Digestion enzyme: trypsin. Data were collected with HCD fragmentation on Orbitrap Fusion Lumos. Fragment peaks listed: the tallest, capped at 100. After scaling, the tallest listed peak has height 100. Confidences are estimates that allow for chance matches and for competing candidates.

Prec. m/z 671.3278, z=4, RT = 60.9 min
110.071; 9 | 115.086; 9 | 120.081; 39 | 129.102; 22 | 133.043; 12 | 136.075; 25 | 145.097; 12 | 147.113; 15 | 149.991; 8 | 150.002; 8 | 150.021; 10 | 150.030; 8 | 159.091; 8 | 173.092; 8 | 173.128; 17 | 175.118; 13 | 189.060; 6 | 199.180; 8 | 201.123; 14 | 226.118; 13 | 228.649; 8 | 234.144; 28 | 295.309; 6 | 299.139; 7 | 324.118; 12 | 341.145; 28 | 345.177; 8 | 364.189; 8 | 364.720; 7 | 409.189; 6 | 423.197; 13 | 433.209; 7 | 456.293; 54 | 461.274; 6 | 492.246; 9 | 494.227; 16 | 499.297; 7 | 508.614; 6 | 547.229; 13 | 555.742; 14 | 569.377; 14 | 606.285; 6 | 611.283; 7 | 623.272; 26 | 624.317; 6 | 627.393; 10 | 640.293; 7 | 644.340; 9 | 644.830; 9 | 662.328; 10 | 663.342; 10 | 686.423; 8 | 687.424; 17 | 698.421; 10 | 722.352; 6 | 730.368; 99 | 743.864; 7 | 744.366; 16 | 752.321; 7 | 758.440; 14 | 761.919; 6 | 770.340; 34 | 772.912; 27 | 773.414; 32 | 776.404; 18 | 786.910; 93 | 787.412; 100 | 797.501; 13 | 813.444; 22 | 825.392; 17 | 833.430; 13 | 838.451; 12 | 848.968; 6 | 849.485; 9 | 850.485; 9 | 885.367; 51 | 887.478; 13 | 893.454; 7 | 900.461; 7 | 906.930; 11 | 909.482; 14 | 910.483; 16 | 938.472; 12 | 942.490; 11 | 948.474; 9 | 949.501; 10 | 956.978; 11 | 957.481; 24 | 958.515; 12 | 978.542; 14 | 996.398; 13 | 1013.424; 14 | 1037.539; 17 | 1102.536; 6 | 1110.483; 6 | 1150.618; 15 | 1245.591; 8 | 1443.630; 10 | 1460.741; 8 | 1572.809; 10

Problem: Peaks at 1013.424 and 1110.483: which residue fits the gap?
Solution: The match is proline (P): gap 97.059, residue mass 97.053.

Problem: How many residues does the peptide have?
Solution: It has 24 residues.

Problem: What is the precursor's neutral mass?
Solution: It comes to 2681.282 Da, via (m/z − 1.00728) × 4.

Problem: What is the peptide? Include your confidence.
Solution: TANSHLSNLVLHGDIPQDFEMESK - very strong, 99%

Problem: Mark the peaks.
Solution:
| m/z | ion |
|---|---|
| 787.412 | b(15)++ isotope |
| 730.368 | b(14)++ |
| 786.910 | b(15)++ |
| 885.367 | y(7) |
| 120.081 | imm(F) |
| 770.340 | y(6) |
| 341.145 | int(PQD) |
| 234.144 | y(2) |
| 623.272 | y(5) |
| 129.102 | y(1)-H2O |
| 825.392 | b(8) |
| 1037.539 | b(10) |
| 494.227 | y(4) |
| 1150.618 | b(11) |
| 147.113 | y(1) |
| 1013.424 | y(8) |
| 555.742 | y(9)++ |
| 996.398 | y(8)-NH3 |
| 423.197 | int(LHGD) |
| 547.229 | y(9)-NH3++ |
| 938.472 | b(9) |
| 145.097 | a(2) |
| 956.978 | b(18)++ |
| 1572.809 | b(15) |
| 948.474 | b(18)-NH3++ |
| 110.071 | imm(H) |
| 644.340 | b(12)++ |
| 345.177 | y(3)-H2O |
| 173.092 | b(2) |
| 752.321 | y(6)-H2O |
| 1110.483 | y(9) |
| 624.317 | b(6) |

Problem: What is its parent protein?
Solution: Ubiquitin carboxyl-terminal hydrolase 16 (USP16, Q9Y5T5), residues 767 to 790.

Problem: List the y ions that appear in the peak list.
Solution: y1, y2, y4, y5, y6, y7, y8 and y9.

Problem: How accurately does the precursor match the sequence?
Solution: The calculated m/z equals 671.3262; accordingly, the error equals +2.4 ppm.

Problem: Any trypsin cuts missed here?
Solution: None were missed.